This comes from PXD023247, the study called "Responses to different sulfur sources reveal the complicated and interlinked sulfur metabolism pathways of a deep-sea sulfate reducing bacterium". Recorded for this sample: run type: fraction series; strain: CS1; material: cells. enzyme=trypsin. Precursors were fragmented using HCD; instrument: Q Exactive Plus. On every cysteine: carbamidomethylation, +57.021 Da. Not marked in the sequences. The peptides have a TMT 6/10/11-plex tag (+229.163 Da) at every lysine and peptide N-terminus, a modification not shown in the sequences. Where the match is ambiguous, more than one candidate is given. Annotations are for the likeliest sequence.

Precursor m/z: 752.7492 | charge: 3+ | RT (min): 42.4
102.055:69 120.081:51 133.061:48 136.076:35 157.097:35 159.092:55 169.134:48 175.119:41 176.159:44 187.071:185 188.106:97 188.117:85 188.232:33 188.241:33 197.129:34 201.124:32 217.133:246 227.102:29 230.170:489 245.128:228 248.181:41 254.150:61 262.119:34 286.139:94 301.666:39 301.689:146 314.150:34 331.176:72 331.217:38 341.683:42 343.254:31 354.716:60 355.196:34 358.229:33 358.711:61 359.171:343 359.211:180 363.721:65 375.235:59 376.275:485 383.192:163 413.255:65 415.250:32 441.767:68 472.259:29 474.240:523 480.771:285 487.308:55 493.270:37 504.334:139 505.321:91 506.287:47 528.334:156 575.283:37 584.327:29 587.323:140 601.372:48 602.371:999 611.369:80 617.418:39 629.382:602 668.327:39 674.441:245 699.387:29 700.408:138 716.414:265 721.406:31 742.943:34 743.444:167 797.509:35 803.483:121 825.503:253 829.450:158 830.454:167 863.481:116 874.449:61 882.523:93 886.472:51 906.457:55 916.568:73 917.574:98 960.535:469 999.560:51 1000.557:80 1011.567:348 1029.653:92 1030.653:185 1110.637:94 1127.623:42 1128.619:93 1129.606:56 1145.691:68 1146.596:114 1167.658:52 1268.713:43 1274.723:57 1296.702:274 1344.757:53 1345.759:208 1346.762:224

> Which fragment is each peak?
ion	m/z
y1 +K	376.275
y2 +E	505.321
y3 +P	602.371
y3^2	301.689
y4 +N	716.414
y4^2	358.711
y5 +F	863.481
y6 +P	960.535
y6^2	480.771
y8 +GE	1146.596
b1 +Q	358.229
b2 +G	415.250
b3 +L	528.334
b4 +T	629.382
b6 +PV	825.503
b7 +G	882.523
b8 +E	1011.567
b9 +V	1110.637
b10 +G	1167.658
b11 +E	1296.702
y2-18	487.308
y4-17	699.387
y6-17^2	472.259
b4-18	611.369
a6	797.509
precursor^2	1128.619
int(VG)	157.097
int(PV-28)	169.134
int(GE)	187.071
int(PV)	197.129
int(PF-28)	217.133
int(EP)	227.102
int(PF)	245.128
int(PVG)	254.150
int(FN)	262.119
int(VGE)	286.139
int(TPVG)	355.196
int(PFN)	359.171
int(PVGE)	383.192
immonium E	102.055
immonium F	120.081
tag ion	230.170

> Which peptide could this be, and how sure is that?
QGLTPVGEVGEPFNPEK
Est. probability: 0.99
Could also be: none in contention
Probably co-isolated: EDILEGLQK [z=2] - b2 474.240, y2 504.334, b3 587.323, y3 617.418, y4 674.441, b4 700.408, y5 803.483, b5 829.450, b6 886.472, y6 916.568, b7 999.560, y7 1029.653